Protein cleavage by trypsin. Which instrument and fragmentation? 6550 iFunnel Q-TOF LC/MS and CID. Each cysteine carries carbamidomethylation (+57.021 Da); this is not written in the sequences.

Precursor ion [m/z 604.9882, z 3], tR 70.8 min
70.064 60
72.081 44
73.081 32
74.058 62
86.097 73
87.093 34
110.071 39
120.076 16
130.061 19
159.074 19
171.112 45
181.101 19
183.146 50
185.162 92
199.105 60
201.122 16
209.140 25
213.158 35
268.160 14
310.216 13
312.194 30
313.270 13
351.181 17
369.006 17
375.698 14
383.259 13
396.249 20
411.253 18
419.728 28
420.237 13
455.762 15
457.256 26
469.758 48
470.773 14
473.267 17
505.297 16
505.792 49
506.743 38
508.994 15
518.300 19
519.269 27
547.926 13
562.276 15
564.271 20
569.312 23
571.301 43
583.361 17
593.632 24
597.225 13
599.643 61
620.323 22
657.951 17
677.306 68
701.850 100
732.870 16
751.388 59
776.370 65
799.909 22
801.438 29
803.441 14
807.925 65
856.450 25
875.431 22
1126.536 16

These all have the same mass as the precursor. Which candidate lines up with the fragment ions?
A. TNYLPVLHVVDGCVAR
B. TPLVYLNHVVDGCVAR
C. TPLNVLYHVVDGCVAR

The answer is B, TPLVYLNHVVDGCVAR. Series b and y, matched ions: 7 for A, 15 for B and 11 for C.

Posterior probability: 0.99
Ions assigned: y5 at 562.28; y6 at 677.31; y7 at 776.37; y8 at 875.43; y10 at 1126.54; y11^2 at 620.32; y12^2 at 701.85; y13^2 at 751.39; y14^2 at 807.93; y15^2 at 856.45; y15^3 at 571.30; b2 at 199.11; b3 at 312.19; b4 at 411.25; b7 at 801.44; b8^2 at 469.76; b2-H2O at 181.10; a2 at 171.11; int(LV) at 213.16; Imm-P at 70.06; Imm-V at 72.08; Imm-L/I at 86.10; Imm-H at 110.07